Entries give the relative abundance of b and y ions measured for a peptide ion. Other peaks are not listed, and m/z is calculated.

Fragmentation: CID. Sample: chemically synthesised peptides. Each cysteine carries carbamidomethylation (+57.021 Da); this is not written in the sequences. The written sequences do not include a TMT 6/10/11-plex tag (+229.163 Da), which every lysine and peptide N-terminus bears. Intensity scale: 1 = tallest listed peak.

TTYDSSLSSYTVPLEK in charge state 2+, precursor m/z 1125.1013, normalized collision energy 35
331.218   0.02 <b1>
376.276   0.32 <y1>
432.266   0.09 <b2>
505.318   0.12 <y2>
595.329   0.09 <b3>
618.402   0.04 <y3>
626.853   0.01 <y9^2>
710.356   0.56 <b4>
715.455   1.00 <y4>
770.427   0.06 <y12^2>
797.388   0.12 <b5>
814.524   0.11 <y5>
884.420   0.04 <b6>
909.472   0.02 <y14^2>
915.571   0.08 <y6>
959.996   0.04 <y15^2>
997.504   0.12 <b7>
1078.635   0.16 <y7>
1165.667   0.14 <y8>
1252.699   0.13 <y9>
1334.631   0.08 <b10>
1365.783   0.02 <y10>
1435.679   0.08 <b11>
1452.815   0.05 <y11>
1534.747   0.11 <b12>
1539.847   0.26 <y12>
1654.874   0.04 <y13>
1744.884   0.02 <b14>
1817.937   0.02 <y14>
1873.927   0.02 <b15>

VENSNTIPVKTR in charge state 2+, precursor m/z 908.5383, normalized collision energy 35
329.239   0.09 <b1>
458.281   0.16 <b2>
572.324   0.10 <b3>
622.880   0.02 <y9^2>
633.424   0.06 <y3>
659.356   0.06 <b4>
679.901   0.09 <y10^2>
732.493   0.02 <y4>
744.423   0.05 <y11^2>
770.959   0.09 <b10^2>
773.399   0.15 <b5>
821.482   0.13 <b11^2>
829.546   1.00 <y5>
874.447   0.26 <b6>
942.630   0.16 <y6>
987.531   0.36 <b7>
1043.677   0.11 <y7>
1084.584   0.02 <b8>
1157.720   0.09 <y8>
1183.652   0.05 <b9>
1244.752   0.11 <y9>
1358.795   0.19 <y10>
1487.838   0.18 <y11>
1540.910   0.02 <b10>
1641.958   0.08 <b11>

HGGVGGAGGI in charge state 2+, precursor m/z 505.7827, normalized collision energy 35
189.123   0.02 <y2>
246.145   0.05 <y3>
317.182   0.03 <y4>
319.185   0.04 <b5^2>
347.695   0.41 <b6^2>
367.229   0.07 <b1>
374.203   0.04 <y5>
383.214   0.46 <b7^2>
411.725   0.44 <b8^2>
424.251   0.02 <b2>
431.225   0.13 <y6>
440.235   1.00 <b9^2>
481.272   0.04 <b3>
530.293   0.02 <y7>
580.340   0.21 <b4>
587.315   0.02 <y8>
637.362   0.10 <b5>
644.336   0.05 <y9>
694.383   0.09 <b6>
765.421   0.17 <b7>
822.442   0.03 <b8>
879.463   0.04 <b9>

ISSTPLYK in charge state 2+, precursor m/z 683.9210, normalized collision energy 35
343.254   0.30 <b1>
375.242   0.02 <y4^2>
376.276   0.36 <y1>
430.286   0.15 <b2>
469.281   0.02 <y6^2>
512.797   0.01 <y7^2>
517.318   0.20 <b3>
539.339   0.24 <y2>
618.366   0.59 <b4>
652.423   0.18 <y3>
715.419   0.01 <b5>
749.476   1.00 <y4>
828.503   0.13 <b6>
850.524   0.18 <y5>
937.556   0.19 <y6>
991.566   0.19 <b7>
1024.588   0.65 <y7>

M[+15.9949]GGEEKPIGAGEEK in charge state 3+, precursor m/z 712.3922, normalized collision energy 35
553.799   0.01 <b6^2>
658.868   0.02 <b8^2>
691.382   1.00 <y4>
693.922   0.03 <y9^2>
819.441   0.02 <y6>
880.451   0.01 <b13^2>
1029.578   0.02 <y8>

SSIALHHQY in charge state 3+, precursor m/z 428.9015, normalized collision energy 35
182.081   0.23 <y1>
292.632   0.24 <y4^2>
310.140   0.07 <y2>
349.174   0.09 <y5^2>
384.693   0.10 <y6^2>
404.234   0.16 <b2>
419.753   1.00 <b6^2>
441.235   0.02 <y7^2>
447.199   0.09 <y3>
488.282   0.38 <b7^2>
517.318   0.27 <b3>
552.312   0.25 <b8^2>
584.258   0.22 <y4>
588.355   0.21 <b4>
697.342   0.13 <y5>
701.440   0.08 <b5>
768.379   0.03 <y6>
838.498   0.09 <b6>

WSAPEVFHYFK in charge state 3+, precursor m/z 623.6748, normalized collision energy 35
343.707   0.06 <y3^2>
376.276   0.26 <y1>
412.237   0.42 <y4^2>
416.250   0.03 <b1>
485.771   0.10 <y5^2>
503.282   0.02 <b2>
523.344   1.00 <y2>
535.305   0.12 <y6^2>
574.319   0.13 <b3>
592.309   0.56 <b8^2>
599.827   0.02 <y7^2>
648.353   0.05 <y8^2>
673.840   0.26 <b9^2>
683.871   0.01 <y9^2>
686.407   0.97 <y3>
727.388   0.05 <y10^2>
747.374   0.09 <b10^2>
800.414   0.30 <b5>
823.466   0.21 <y4>
899.482   0.31 <b6>
970.535   0.04 <y5>
1046.551   0.53 <b7>

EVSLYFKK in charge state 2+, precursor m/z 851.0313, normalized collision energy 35
359.213   0.61 <b1>
376.276   0.31 <y1>
458.281   0.35 <b2>
522.336   0.16 <y4^2>
545.313   0.56 <b3>
578.878   0.13 <y5^2>
622.394   0.19 <y6^2>
658.397   0.51 <b4>
663.397   0.40 <b7^2>
671.929   1.00 <y7^2>
733.534   0.49 <y2>
821.461   0.60 <b5>
880.602   0.80 <y3>
968.529   0.26 <b6>
1043.665   0.97 <y4>
1156.749   0.38 <y5>
1243.781   0.78 <y6>
1325.787   0.34 <b7>
1342.850   0.56 <y7>

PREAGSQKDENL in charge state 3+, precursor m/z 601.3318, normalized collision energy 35
306.687   0.18 <b3^2>
342.206   0.09 <b4^2>
370.716   0.09 <b5^2>
414.232   0.18 <b6^2>
478.262   0.27 <b7^2>
656.891   0.36 <b8^2>
714.404   1.00 <b9^2>
778.925   0.45 <b10^2>
827.457   0.45 <b6>
835.947   0.73 <b11^2>
847.472   0.18 <y5>